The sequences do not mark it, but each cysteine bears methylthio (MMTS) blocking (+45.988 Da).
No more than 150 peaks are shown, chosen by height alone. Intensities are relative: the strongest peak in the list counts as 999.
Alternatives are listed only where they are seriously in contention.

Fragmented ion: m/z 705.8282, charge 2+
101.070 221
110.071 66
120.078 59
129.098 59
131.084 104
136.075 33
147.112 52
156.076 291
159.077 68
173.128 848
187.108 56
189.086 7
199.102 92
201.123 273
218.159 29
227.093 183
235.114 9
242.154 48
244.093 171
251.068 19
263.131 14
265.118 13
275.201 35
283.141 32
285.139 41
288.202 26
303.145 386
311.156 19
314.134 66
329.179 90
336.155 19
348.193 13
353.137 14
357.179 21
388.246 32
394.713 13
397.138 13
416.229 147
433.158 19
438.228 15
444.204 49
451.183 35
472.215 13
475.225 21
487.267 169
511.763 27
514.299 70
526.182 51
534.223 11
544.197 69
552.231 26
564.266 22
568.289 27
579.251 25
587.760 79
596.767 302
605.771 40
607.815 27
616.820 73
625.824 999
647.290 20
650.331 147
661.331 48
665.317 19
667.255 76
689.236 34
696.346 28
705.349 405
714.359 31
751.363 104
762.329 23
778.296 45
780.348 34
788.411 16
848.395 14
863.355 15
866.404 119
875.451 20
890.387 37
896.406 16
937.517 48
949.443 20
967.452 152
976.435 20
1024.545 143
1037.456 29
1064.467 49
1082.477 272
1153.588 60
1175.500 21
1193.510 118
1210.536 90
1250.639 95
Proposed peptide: SLQDTDTYAIFH
Posterior probability: 99%
Elemental formula: C63H91N15O22 | Calculated monoisotopic mass: 1409.6463 Da | Matched intensity: 51% | Backbone bonds with an ion: 9 of 11 | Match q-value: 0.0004 | From protein: Sushi domain-containing protein (HPBE_LOCUS4313, A0A183FDI6) | Residues: 25-36 | Protein's organism: Heligmosomoides polygyrus | Observed mass: 1409.642 Da | Cleavage: one end was not made by the enzyme | Residues the ladder does not order: S1-L2, D6-T7
What each peak is: imm Q 101.07, imm H 110.07, imm Y 136.08, y1 156.08, a2 173.13, b2 201.12, internal QD 244.09, internal TY 265.12, y2 303.15, b3 329.18, internal TYA 336.16, internal YAI 348.19, internal LQD 357.18, y3 416.23, internal DTDT 433.16, b4 444.20, internal DTYA 451.18, y8-18(2+) 475.23, y4 487.27, y10-18(2+) 596.77, y10(2+) 605.77, y5 650.33, y7-18 848.40, y7 866.40, y8-18 949.44, y8 967.45, y9-18 1064.47, y9 1082.48, y10-17 1193.51, y10 1210.54

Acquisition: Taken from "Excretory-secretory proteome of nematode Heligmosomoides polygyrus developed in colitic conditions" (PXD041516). Organism of origin: Heligmosomoides polygyrus bakeri. Recorded for this sample: material: excretory-secretory products; time: L4 stage (6 days post infection). The digestion used trypsin. The instrument used was LTQ Orbitrap Elite.